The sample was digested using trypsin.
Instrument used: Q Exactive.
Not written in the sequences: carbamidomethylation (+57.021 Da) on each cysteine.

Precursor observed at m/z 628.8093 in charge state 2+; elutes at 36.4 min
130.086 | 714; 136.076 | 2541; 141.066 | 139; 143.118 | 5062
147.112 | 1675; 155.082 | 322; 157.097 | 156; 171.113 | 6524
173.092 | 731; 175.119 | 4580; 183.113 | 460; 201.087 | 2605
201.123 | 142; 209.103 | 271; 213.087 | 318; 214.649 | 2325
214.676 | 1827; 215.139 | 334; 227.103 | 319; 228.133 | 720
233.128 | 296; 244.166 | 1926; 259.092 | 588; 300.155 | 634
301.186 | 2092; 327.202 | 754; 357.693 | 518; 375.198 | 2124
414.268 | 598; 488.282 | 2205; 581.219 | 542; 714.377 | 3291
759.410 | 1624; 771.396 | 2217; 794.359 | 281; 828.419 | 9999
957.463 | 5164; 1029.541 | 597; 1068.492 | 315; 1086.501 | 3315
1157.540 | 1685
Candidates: unassigned
Observed mass: 1255.604 Da